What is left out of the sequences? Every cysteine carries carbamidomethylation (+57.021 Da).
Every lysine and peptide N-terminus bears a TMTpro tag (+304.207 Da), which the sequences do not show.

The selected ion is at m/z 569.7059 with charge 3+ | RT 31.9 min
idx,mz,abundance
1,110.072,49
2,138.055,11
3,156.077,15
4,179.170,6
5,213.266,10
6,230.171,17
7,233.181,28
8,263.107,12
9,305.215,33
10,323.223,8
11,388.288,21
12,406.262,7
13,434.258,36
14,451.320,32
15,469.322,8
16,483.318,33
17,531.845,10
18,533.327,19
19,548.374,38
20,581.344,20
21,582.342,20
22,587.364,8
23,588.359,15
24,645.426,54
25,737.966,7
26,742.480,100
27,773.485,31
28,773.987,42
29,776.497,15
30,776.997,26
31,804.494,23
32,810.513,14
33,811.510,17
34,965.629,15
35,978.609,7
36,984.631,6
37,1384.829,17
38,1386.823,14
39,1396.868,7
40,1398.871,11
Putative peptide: EVKPPPK
Estimated confidence: 98%
Other candidates: -
Mass error: +2.7 ppm; Explained intensity: 44%; Protein's organism: Homo sapiens; Measured neutral mass: 1706.096 Da
Peaks accounted for:
* 305.215 = tag ion
* 406.262 = a1
* 434.258 = b1
* 451.320 = y1
* 483.318 = b3(2+)
* 531.845 = b4(2+)
* 533.327 = b2
* 548.374 = y2
* 645.426 = y3
* 742.480 = y4
* 965.629 = b3

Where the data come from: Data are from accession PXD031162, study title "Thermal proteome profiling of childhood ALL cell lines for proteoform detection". The material is from Homo sapiens. Recorded for this sample: material: cells; health: childhood B cell precursor acute lymphoblastic leukemia; extract: soluble protein after heat treatment; fraction: 55. Digest: trypsin. Measured on Q Exactive HF (HCD).